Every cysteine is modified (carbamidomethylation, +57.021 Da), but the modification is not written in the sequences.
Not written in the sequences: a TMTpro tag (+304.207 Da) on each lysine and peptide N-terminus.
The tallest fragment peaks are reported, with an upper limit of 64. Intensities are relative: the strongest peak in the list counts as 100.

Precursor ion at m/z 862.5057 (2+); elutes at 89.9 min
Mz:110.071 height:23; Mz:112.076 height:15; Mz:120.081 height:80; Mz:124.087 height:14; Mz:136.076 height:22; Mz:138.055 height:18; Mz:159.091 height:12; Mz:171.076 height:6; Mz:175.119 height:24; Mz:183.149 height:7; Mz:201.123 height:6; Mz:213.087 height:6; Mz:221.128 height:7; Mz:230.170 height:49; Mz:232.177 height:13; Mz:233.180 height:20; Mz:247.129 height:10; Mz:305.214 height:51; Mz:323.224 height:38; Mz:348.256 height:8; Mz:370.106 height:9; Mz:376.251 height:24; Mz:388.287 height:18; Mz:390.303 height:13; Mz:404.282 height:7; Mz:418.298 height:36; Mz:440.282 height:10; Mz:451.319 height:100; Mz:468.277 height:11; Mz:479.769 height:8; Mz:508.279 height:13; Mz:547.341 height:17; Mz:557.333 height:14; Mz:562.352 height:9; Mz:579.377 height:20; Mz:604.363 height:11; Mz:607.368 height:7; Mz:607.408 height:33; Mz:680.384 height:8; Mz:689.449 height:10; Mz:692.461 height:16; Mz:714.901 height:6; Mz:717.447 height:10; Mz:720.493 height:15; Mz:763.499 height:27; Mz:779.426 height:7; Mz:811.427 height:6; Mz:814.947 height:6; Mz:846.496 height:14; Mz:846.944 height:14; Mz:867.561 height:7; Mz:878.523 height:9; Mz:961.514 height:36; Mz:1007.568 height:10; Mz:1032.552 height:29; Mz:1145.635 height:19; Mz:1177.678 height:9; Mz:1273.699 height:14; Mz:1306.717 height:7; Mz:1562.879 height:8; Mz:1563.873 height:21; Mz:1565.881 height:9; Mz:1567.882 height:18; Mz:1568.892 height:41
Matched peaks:
y1+ 451.319
whole tag 305.214
b6+ 961.514
b1+ 418.298
b7+ 1032.552
y4+ 763.499
y2+ 579.377
b8+ 1145.635
b2+ 547.341
y3+ 692.461
b9+ 1273.699
b5+ 846.496
a1+ 390.303
b3+ 604.363
b4+ 717.447
y6+ 1007.568
a4+ 689.449
y5+ 878.523
y8+ 1177.678
y2-NH3+ 562.352
y9+ 1306.717
Proposed peptide: LEGLEDALQK
Conf.: 0.99
PTMs: only the fixed ones
Chemical formula: C64[13C]14H132N14[15N]4O24
Calculated monoisotopic mass: 1723.0013 Da
Matched intensity: 40%
Bonds covered: 9 of 9
Residues the ladder does not order: none

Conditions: The material is from Homo sapiens. The proteins underwent trypsin digestion. Data were collected with HCD fragmentation on Orbitrap Exploris 480.